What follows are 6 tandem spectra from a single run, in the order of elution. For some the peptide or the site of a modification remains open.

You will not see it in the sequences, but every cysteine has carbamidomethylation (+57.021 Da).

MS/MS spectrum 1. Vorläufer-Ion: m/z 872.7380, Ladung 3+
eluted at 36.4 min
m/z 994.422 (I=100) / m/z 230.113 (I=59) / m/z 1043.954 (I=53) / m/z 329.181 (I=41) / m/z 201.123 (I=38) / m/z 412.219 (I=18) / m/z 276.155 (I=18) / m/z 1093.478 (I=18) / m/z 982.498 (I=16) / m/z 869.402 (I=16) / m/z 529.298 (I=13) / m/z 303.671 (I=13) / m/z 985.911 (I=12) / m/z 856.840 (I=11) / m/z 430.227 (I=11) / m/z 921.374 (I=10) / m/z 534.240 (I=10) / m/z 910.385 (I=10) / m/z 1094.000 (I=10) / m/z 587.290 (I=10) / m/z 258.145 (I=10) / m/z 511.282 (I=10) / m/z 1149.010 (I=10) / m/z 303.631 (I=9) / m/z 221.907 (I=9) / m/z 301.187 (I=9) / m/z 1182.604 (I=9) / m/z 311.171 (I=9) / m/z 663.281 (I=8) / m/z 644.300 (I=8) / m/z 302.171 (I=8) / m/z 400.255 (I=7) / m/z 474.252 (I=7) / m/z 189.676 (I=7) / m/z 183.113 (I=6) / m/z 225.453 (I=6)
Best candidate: TVTQVVPAEGQENGQREEEEEEK at M+1
Match confidence: probable
Monoisotopic mass: 2614.1994 Da
Matched intensity: 76%
Protein: Apoptotic chromatin condensation inducer in the nucleus (ACIN1, Q9UKV3)
Species: Homo sapiens
Measured neutral mass: 2615.192 Da (M+1 peak)
Assigned peaks: 183.113 b2-H2O, 201.123 b2, 230.113 int. TQ, 258.145 y2-H2O, 276.155 y2, 302.171 b3, 311.171 int. VTQ-H2O, 329.181 int. VTQ, 412.219 b4-H2O, 430.227 b4, 511.282 b5-H2O, 529.298 b5, 534.240 y4, 663.281 y5, 910.385 y15²⁺, 921.374 y7, 985.911 y17-NH3²⁺, 994.422 y17²⁺, 1043.954 y18²⁺, 1093.478 y19²⁺, 1149.010 y20-NH3²⁺

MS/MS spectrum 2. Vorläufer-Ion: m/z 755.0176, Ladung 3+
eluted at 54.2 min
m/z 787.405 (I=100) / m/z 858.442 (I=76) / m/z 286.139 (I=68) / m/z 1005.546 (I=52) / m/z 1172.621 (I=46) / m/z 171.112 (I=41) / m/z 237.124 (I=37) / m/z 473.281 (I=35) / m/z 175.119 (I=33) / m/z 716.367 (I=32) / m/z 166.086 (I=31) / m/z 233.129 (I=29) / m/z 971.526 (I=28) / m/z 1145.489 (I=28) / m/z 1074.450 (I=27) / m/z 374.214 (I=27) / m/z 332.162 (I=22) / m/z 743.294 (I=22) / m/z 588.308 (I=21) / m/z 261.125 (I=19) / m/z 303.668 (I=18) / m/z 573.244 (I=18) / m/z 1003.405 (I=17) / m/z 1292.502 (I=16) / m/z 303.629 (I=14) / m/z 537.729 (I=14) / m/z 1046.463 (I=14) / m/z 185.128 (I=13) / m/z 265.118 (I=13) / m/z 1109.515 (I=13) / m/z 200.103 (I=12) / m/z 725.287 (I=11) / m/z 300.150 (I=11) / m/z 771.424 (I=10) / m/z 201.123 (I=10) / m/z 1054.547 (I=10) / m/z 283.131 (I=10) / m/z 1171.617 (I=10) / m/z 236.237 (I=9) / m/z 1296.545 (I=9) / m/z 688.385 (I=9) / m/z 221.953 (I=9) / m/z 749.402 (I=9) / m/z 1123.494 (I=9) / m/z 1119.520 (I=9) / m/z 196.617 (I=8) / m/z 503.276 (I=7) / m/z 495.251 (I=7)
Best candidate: AD(-h2o)RDESSPYAAM(ox)LAAQDVAQR
Match confidence: unlikely
Other contenders: ADRD(-h2o)ESSPYAAM(ox)LAAQDVAQR (unlikely); ADRDES(-h2o)SPYAAM(ox)LAAQDVAQR (unlikely); ADRDESS(-h2o)PYAAM(ox)LAAQDVAQR (unlikely)
The peaks do not settle the modification site.
Protein: Small ribosomal subunit protein uS11 (RPS14, P62263)
Species: Homo sapiens
Measured neutral mass: 2262.031 Da
Assigned peaks (top candidate): 171.112 int. VA, 175.119 y1, 185.128 int. LA, 200.103 int. AQ, 233.129 int. PY-CO, 261.125 int. PY, 286.139 int. DVA, 332.162 int. PYA, 374.214 y3, 473.281 y4, 537.729 b10²⁺, 573.244 b11²⁺, 588.308 y5, 716.367 y6, 725.287 b7-H2O, 743.294 b7, 787.405 y7, 858.442 y8, 971.526 y9, 1003.405 b9, 1074.450 b10, 1145.489 b11, 1292.502 b12

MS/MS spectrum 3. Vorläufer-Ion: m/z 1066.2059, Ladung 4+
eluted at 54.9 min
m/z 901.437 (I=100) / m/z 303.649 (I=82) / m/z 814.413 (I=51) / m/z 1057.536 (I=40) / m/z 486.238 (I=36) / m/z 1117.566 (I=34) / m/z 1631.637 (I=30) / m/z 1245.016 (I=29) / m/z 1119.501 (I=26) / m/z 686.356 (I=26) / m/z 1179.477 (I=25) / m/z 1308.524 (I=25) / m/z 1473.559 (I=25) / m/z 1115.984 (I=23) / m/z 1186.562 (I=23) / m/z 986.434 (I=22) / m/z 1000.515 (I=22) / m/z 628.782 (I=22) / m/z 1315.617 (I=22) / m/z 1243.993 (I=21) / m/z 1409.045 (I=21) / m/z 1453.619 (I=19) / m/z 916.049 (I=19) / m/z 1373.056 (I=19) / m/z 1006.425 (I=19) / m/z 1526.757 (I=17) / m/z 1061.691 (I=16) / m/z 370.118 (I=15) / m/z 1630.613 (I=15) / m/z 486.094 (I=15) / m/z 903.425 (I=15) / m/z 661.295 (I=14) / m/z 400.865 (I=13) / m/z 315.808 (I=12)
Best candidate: YNREGEQEIHVAQGEDDEEEEEEAEEEGVSGASLSSHR at M+2
Match confidence: probable
Monoisotopic mass: 4258.7919 Da
Matched intensity: 56%
Protein: Pericentriolar material 1 protein (PCM1, Q15154)
Species: Homo sapiens
Measured neutral mass: 4260.794 Da (M+2 peak)
Assigned peaks: 486.238 y4, 628.782 b10²⁺, 686.356 y6, 814.413 y8, 901.437 y9, 1000.515 y10, 1006.425 b8, 1057.536 y11, 1119.501 b9, 1179.477 b20²⁺, 1186.562 y12, 1243.993 b21²⁺, 1308.524 b22²⁺, 1315.617 y13, 1373.056 b23²⁺, 1409.045 y26-NH3²⁺, 1630.613 b28²⁺

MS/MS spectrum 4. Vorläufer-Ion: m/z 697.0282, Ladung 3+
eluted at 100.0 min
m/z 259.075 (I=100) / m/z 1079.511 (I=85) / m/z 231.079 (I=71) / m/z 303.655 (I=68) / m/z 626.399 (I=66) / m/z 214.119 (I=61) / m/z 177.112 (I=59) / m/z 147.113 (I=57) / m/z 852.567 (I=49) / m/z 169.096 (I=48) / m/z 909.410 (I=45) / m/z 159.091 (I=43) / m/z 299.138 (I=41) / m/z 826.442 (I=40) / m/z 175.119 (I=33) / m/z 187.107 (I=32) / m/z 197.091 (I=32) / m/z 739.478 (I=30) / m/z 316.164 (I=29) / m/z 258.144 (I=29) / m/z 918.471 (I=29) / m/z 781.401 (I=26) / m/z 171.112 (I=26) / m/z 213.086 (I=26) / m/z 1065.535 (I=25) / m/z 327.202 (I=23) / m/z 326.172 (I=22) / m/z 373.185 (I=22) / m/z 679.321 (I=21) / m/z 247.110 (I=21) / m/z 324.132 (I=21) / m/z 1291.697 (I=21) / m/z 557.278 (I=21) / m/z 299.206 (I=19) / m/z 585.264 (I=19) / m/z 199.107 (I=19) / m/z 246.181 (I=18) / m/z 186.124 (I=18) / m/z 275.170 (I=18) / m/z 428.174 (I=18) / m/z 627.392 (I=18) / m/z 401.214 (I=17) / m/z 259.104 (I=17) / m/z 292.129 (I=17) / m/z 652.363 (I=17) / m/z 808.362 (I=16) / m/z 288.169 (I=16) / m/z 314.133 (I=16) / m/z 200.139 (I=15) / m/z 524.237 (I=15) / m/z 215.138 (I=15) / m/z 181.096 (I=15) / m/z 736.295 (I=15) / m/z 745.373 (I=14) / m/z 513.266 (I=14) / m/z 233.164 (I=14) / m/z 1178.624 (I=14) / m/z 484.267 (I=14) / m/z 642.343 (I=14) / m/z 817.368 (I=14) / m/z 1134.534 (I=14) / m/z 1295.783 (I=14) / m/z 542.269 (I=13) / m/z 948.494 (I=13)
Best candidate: VNPCIGGVILFHETLYQK at M+1
Match confidence: unlikely
Other contenders: VN(deam)PCIGGVILFHETLYQK (unlikely)
A deamidated peptide is hard to tell from a heavier isotope of the unmodified one.
Measured neutral mass: 2088.063 Da (M+1 peak)
Assigned peaks (top candidate): 147.113 y1, 186.124 a2, 197.091 b2-NH3, 214.119 b2, 258.144 y2-NH3, 275.170 y2, 652.363 y5, 781.401 y6, 918.471 y7, 1065.535 y8, 1178.624 y9, 1291.697 y10

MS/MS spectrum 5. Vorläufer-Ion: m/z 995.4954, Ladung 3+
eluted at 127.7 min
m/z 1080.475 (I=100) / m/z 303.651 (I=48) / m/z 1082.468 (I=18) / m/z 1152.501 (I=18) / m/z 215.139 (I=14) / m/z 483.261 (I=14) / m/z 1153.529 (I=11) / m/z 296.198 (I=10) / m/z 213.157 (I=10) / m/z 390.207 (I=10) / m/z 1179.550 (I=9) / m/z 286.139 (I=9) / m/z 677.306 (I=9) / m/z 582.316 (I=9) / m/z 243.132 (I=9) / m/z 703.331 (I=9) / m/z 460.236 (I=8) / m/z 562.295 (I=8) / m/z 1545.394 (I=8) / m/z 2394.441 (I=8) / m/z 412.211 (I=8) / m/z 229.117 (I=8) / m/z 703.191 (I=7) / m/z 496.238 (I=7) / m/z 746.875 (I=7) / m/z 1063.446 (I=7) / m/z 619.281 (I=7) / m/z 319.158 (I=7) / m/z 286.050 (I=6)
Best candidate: unassigned
Measured neutral mass: 2983.464 Da

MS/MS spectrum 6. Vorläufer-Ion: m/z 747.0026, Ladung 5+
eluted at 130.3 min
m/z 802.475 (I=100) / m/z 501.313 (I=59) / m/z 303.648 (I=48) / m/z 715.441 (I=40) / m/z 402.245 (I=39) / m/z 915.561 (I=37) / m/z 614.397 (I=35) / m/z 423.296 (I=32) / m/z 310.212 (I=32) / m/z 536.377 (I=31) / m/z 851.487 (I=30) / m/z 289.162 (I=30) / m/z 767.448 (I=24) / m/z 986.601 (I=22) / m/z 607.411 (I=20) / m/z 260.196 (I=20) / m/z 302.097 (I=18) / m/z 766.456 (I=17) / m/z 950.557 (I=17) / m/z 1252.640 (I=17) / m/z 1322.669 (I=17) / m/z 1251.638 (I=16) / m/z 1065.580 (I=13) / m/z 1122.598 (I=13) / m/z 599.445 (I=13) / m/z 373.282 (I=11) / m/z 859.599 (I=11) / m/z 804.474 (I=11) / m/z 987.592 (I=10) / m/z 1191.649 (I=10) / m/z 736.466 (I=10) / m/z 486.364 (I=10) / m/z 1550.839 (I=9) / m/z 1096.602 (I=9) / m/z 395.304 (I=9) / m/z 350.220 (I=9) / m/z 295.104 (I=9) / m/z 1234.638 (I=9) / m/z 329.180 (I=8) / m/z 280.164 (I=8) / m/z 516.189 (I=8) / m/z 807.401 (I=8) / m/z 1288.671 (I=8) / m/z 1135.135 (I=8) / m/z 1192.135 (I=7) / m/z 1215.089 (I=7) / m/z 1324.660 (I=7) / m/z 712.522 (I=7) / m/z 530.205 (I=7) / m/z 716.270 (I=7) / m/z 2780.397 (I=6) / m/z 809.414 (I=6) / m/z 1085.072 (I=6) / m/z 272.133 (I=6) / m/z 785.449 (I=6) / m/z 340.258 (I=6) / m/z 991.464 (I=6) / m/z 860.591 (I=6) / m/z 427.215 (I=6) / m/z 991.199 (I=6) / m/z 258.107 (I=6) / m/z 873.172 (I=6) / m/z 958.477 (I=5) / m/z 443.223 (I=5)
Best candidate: LQSNPSLEGVSHVIVDEVHERDVNTDFLLILLK at M+2
Match confidence: probable
Monoisotopic mass: 3727.9785 Da
Matched intensity: 9%
Protein: ATP-dependent RNA helicase DHX30 (DHX30, Q7L2E3)
Species: Homo sapiens
Measured neutral mass: 3729.977 Da (M+2 peak)
Assigned peaks: 260.196 y2, 329.180 b3, 373.282 y3, 443.223 b4, 486.364 y4, 599.445 y5, 712.522 y6, 859.599 y7, 1085.072 y18²⁺

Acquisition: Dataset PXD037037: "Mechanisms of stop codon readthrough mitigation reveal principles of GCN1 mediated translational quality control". Organisms in this study: Caenorhabditis elegans and Homo sapiens. The proteins had been digested by trypsin. Mass spectrometer: Q Exactive HF. Fragmentation method: HCD.